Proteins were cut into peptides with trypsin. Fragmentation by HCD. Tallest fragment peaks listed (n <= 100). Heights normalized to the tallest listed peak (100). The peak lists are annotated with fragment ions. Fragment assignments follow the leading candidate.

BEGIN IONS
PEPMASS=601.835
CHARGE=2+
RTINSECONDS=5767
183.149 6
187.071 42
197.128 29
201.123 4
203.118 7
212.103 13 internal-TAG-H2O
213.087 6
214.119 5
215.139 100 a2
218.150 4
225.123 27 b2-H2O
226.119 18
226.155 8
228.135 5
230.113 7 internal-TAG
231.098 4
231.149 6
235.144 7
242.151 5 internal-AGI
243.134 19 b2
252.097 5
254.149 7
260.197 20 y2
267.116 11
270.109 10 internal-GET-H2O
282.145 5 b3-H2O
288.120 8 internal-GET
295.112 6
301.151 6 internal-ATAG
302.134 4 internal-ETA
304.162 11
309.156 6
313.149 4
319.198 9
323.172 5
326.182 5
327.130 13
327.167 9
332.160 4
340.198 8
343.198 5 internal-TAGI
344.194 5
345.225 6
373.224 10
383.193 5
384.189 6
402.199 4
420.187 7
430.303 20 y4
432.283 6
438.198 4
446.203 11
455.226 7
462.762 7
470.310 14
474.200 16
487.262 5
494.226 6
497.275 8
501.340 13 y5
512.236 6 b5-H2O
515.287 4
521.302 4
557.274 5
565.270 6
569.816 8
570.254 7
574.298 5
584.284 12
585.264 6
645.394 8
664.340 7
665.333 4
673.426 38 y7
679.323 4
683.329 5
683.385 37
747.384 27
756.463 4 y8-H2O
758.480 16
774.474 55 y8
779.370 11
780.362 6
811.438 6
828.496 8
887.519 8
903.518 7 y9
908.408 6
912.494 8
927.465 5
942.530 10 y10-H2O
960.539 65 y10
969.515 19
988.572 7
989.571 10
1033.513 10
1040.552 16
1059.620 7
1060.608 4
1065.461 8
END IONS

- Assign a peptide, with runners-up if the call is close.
  ELGETATAGILK
P(correct): 0.99
Not ruled out: nothing close